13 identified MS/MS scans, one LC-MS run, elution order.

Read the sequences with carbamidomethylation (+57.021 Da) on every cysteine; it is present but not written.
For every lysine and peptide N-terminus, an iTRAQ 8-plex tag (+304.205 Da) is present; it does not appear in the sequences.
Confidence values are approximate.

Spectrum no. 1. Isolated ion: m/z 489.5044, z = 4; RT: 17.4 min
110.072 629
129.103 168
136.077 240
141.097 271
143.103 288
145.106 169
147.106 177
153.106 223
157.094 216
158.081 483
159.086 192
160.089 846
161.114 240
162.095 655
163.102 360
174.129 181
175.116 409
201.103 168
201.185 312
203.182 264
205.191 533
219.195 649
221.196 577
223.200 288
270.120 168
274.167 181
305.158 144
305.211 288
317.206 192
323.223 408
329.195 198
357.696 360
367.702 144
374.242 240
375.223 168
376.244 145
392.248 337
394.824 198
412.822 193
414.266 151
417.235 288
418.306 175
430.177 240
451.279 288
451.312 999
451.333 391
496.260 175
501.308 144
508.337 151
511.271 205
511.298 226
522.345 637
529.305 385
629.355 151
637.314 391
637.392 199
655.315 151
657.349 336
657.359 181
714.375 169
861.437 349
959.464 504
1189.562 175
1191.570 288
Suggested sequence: SHQGFDVDQDAK
Conf.: 99%
Alternatives: none
Protein match: Annexin (ANXA13, A0ABI7YC11)
Protein's organism: Felis catus
Peaks accounted for: 451.31: y1, 522.35: y2, 110.07: imm(H), 959.46: b6-NH3, 529.31: b2, 357.70: b4++, 861.44: b5, 392.25: b1, 305.21: tag ion, 511.30: b2-H2O, 637.39: y3, 657.36: b3, 714.38: b4, 629.36: a3, 501.31: a2

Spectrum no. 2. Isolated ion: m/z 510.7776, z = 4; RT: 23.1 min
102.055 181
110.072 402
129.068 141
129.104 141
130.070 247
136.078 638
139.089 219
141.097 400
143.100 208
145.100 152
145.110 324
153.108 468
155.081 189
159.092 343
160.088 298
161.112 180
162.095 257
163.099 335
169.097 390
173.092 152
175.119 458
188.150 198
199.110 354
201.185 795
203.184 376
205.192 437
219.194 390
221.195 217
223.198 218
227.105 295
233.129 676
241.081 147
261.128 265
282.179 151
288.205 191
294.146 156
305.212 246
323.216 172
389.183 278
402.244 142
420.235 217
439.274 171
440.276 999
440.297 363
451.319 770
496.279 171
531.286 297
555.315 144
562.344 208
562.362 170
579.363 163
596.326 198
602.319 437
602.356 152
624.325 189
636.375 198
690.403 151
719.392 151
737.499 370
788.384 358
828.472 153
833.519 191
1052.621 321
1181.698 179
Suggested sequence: KWEEAGEAENLR
Conf.: 99%
Alternatives: none
Peaks accounted for: 175.12: y1, 602.32: y5, 737.50: b1, 788.38: y7, 159.09: imm(W), 1052.62: b3, 531.29: y4, 305.21: tag ion, 288.21: y2, 102.06: imm(E), 1181.70: b4, 402.24: y3

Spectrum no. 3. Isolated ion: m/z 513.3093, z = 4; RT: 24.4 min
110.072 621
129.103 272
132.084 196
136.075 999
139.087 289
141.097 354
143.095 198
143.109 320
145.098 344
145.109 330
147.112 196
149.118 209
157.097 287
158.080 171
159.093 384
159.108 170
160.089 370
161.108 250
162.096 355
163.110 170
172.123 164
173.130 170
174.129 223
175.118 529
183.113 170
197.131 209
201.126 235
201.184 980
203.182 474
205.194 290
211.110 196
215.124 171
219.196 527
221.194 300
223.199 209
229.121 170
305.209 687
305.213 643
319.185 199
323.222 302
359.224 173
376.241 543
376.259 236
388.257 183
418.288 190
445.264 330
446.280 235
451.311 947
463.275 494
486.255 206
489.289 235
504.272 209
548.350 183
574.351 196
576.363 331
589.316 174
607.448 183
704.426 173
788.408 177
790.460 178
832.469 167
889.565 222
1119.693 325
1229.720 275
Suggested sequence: ASLQVQLDAVNKR
Conf.: 90%
Alternatives: none
Protein match: Tripartite motif-containing protein 2 (TRIM2, A0ABI7ZAH0)
Protein's organism: Felis catus
Peaks accounted for: 305.21: tag ion, 175.12: y1, 463.28: b2, 576.36: b3, 445.26: b2-H2O, 1119.69: y7, 1229.72: y8-H2O, 446.28: y5++, 704.43: b4

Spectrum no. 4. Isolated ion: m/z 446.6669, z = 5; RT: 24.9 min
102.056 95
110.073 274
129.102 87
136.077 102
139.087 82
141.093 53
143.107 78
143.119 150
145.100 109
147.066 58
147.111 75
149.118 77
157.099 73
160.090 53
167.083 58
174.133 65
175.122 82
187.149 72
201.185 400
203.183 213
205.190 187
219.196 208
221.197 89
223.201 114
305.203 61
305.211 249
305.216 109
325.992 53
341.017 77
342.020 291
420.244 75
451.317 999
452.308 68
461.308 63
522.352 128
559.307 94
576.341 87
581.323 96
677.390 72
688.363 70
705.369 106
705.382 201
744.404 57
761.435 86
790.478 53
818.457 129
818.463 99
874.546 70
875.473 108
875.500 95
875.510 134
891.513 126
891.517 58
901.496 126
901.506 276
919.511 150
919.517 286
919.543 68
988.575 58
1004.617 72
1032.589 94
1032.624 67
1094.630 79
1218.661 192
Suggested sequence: QSGAIIHTVALGPSAAK
Conf.: 90%
Alternatives: none
Protein match: Calcium-activated chloride channel regulator 1 (CLCA1, A0ABI7YQI1)
Protein's organism: Felis catus
Peaks accounted for: 451.32: y1, 110.07: imm(H), 305.21: tag ion, 522.35: y2, 559.31: b3-H2O, 761.44: b5, 1094.63: b8-H2O, 874.55: b6

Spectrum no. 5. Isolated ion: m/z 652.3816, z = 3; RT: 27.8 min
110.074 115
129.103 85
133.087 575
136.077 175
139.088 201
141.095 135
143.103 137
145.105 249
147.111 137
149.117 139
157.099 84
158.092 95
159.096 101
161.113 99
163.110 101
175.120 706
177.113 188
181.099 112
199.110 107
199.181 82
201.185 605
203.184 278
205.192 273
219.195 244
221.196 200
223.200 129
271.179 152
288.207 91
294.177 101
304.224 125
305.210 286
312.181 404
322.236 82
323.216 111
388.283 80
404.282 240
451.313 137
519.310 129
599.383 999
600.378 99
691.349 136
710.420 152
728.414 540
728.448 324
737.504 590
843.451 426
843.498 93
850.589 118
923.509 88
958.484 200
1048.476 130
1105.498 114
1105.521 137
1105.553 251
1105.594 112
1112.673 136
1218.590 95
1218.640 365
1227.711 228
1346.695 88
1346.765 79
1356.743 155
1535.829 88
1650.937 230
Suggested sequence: KIFDDEPTIIR
Conf.: 99%
Alternatives: none
Protein match: Thymidylate kinase-like domain-containing protein (CMPK2, A0ABI7VR26)
Protein's organism: Felis catus
Peaks accounted for: 599.38: y5, 175.12: y1, 737.50: b1, 728.41: y6, 843.45: y7, 1218.64: y10, 305.21: tag ion, 1105.55: y9, 1650.94: b9-NH3, 1227.71: b5, 958.48: y8, 1356.74: b6, 271.18: y2-NH3, 710.42: y6-H2O, 1112.67: b4, 850.59: b2, 158.09: y1-NH3, 288.21: y2

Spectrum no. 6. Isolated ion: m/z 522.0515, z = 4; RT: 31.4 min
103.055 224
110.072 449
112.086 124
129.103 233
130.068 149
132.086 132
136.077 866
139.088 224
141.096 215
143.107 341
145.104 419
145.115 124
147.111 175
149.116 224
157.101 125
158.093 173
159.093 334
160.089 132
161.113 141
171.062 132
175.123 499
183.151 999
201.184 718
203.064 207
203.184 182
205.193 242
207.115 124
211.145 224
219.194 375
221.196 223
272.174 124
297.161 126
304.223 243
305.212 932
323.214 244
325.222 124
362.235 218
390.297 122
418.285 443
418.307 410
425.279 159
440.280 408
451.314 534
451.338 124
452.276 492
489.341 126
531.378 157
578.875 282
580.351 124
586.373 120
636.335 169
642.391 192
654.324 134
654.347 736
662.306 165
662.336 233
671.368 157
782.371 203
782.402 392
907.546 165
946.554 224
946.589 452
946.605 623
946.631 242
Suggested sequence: FSDQFPLPLKER
Conf.: 99%
Alternatives: none
Protein match: Importin N-terminal domain-containing protein (TNPO1, A0ABI7YDY2)
Protein's organism: Felis catus
Peaks accounted for: 305.21: tag ion, 654.35: b3, 946.61: y5, 175.12: y1, 782.40: b4, 578.88: y7++, 158.09: y1-NH3, 636.34: b3-H2O, 425.28: y4++, 112.09: imm(R-NH3)

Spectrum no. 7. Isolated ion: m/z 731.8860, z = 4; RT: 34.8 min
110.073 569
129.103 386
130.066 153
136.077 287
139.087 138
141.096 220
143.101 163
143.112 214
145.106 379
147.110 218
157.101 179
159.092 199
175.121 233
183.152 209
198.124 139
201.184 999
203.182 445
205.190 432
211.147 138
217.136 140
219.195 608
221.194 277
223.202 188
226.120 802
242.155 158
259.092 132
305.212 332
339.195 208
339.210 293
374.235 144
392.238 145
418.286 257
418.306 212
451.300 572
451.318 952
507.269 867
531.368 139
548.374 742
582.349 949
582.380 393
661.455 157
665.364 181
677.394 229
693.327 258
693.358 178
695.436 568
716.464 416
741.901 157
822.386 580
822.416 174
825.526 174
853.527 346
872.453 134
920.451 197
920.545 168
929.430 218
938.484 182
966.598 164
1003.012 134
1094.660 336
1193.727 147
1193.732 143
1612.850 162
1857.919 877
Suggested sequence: SDWEVKEEMDFPQLMK
Conf.: 99%
Alternatives: none
Protein match: Eukaryotic translation initiation factor 3 subunit D (EIF3D, A0ABI8AAD7)
Protein's organism: Felis catus
Peaks accounted for: 451.32: y1, 582.35: y2, 1857.92: b10, 507.27: b2, 822.39: b4, 695.44: y3, 305.21: tag ion, 677.39: b6++, 159.09: imm(W), 920.45: b10-H2O++, 665.36: a3, 693.36: b3, 920.55: y5, 741.90: b7++, 392.24: b1, 1003.01: b11++

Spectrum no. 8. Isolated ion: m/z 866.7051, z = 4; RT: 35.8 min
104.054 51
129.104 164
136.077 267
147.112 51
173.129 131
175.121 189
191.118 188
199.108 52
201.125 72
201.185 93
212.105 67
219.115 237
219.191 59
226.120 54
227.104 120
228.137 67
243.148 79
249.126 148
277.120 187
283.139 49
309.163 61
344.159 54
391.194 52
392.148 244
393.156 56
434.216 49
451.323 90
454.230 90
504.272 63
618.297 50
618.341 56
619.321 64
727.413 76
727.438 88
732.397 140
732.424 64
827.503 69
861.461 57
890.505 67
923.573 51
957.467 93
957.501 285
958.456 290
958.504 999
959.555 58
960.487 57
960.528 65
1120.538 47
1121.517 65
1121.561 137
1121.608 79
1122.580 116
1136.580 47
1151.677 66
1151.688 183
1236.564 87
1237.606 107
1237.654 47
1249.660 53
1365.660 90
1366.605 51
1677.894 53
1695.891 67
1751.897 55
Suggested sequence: AKDLDPTNMTYMTNQAAVYFEK
Conf.: 90%
Alternatives: none
Protein match: Stress-induced-phosphoprotein 1 (STIP1, A0ABI8AM07)
Protein's organism: Felis catus
Peaks accounted for: 136.08: imm(Y), 1151.69: b5, 451.32: y1, 727.44: y3, 890.51: y4, 1695.89: b10, 732.42: b8++, 1751.90: y12-NH3, 1677.89: b10-H2O, 923.57: b3, 104.05: imm(M)

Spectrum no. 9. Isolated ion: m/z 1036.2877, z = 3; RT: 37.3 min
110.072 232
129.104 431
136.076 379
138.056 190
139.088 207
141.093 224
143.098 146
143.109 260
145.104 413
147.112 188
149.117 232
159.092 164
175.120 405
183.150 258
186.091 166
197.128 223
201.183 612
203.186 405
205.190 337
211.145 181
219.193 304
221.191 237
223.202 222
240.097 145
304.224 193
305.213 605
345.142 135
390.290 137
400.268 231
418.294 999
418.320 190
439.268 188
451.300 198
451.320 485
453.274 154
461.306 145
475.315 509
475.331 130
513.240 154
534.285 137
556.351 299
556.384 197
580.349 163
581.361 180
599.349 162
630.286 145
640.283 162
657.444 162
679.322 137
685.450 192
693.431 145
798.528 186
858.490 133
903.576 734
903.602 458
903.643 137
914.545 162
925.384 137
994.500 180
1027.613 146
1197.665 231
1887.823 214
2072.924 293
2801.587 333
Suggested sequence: IGPILDNSTLQSEVKPILEK
Conf.: 90%
Alternatives: none
Protein match: Protein phosphatase 2 scaffold subunit Aalpha (PPP2R1A, A0ABI8AHM3)
Protein's organism: Felis catus
Peaks accounted for: 418.29: b1, 903.58: y5, 305.21: tag ion, 475.32: b2, 451.32: y1, 1197.67: b9-H2O, 685.45: b4, 798.53: b5, 580.35: y2, 1027.61: b7, 693.43: y3

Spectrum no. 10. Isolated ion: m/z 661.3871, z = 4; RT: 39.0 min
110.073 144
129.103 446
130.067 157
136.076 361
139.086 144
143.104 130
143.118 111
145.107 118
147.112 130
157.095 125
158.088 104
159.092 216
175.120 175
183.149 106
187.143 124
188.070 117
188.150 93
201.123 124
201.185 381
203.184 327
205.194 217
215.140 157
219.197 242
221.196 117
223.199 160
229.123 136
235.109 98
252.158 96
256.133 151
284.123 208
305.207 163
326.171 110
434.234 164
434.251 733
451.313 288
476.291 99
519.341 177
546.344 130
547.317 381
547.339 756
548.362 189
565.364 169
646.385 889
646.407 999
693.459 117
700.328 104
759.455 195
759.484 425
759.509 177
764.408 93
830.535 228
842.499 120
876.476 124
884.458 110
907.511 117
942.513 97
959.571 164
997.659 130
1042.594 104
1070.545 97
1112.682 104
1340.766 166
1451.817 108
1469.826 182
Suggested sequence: EIVIAETLEDLDKNK
Conf.: 99%
Alternatives: none
Protein match: EF-hand domain-containing protein (RCN3, A0ABI7ZP81)
Protein's organism: Felis catus
Peaks accounted for: 646.41: b3, 547.34: b2, 434.25: b1, 759.48: b4, 451.31: y1, 830.54: b5, 1469.83: y7, 519.34: a2, 565.36: y2, 959.57: b6, 997.66: y3, 842.50: y9++, 1451.82: y7-H2O, 1042.59: b7-H2O, 1112.68: y4, 942.51: y11++

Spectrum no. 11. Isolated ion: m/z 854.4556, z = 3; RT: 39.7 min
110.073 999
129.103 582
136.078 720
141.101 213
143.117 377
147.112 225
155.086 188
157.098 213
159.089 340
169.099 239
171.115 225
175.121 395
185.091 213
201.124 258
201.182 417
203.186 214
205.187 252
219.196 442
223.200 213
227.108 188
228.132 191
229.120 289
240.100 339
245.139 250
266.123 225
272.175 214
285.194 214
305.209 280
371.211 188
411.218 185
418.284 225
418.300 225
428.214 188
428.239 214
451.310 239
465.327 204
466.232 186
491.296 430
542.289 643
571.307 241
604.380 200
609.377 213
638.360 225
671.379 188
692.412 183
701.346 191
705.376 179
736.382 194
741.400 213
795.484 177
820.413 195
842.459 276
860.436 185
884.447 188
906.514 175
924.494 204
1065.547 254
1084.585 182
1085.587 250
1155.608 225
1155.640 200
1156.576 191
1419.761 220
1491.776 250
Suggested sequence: WFGFLEAHQAFQSVGTK
Conf.: 99%
Alternatives: none
Protein match: Glutamate--tRNA ligase (EPRS1, A0ABI7W2Q3)
Protein's organism: Felis catus
Peaks accounted for: 110.07: imm(H), 491.30: b1, 159.09: imm(W), 842.46: b4, 1491.78: b10, 451.31: y1, 638.36: b2, 1155.61: b7, 609.38: y3, 1084.59: b6, 795.48: y5, 906.51: y6-NH3

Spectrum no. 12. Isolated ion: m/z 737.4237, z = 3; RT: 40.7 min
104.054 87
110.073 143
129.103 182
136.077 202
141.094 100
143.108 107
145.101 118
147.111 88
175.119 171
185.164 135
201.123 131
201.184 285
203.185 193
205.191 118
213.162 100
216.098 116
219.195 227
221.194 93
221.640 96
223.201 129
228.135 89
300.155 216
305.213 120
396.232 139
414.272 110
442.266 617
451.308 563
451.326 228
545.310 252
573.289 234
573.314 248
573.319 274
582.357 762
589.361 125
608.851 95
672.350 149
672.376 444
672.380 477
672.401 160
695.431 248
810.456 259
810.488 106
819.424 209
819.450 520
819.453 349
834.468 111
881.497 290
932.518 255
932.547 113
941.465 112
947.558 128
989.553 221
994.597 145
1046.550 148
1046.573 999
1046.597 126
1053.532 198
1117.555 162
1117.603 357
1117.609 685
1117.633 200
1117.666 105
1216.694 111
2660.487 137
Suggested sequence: HMVFLGGAVLADIMK
Conf.: 99%
Alternatives: none
Protein match: Actin-related protein 2 (CORO2B, A0ABI7XA77)
Protein's organism: Felis catus
Peaks accounted for: 1046.57: b7, 582.36: y2, 1117.61: b8, 442.27: b1, 819.45: b4, 672.38: b3, 881.50: y5, 810.46: y4, 545.31: a2, 573.31: b2, 695.43: y3, 451.33: y1, 989.55: b6, 300.16: internal LAD, 994.60: y6, 110.07: imm(H), 305.21: tag ion, 932.55: b5, 1216.69: b9, 414.27: a1, 810.49: y13-H2O++, 221.64: b1++, 608.85: b9++, 228.14: internal LGG, 104.05: imm(M)

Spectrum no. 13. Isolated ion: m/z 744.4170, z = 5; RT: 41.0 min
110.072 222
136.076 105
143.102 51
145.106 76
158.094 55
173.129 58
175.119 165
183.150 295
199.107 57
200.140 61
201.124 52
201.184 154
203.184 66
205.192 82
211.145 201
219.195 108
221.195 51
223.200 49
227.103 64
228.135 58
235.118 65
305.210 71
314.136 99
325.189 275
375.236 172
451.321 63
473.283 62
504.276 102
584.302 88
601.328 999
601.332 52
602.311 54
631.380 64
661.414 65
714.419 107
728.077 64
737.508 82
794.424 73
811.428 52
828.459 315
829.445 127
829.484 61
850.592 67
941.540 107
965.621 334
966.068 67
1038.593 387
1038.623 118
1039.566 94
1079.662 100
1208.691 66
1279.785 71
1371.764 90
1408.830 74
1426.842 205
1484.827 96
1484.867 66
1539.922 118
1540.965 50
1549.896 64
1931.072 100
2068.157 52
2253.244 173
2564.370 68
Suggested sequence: KLNNLSFLYLDHNALESVPLNLPESLR
Conf.: 90%
Alternatives: none
Protein match: Mimecan (OGN, A0ABI7X2D5)
Protein's organism: Felis catus
Peaks accounted for: 1038.59: y9, 828.46: y7, 325.19: internal PLN, 110.07: imm(H), 375.24: y3, 175.12: y1, 714.42: y6, 941.54: y8, 136.08: imm(Y), 504.28: y4, 314.14: internal PES, 584.30: y5-NH3, 737.51: b1, 1408.83: b7-NH3, 305.21: tag ion, 2564.37: b17-NH3, 850.59: b2, 158.09: y1-NH3, 601.33: y5, 811.43: y7-NH3

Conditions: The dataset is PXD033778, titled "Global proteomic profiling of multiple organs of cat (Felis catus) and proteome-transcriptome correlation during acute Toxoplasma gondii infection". The biological source of the sample is Felis catus. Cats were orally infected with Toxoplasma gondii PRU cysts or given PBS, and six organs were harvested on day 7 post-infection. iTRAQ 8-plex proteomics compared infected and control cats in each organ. Sample conditions: time: 7 days post-infection. Protein digestion was performed with trypsin. Tandem mass spectra were obtained on TripleTOF 5600.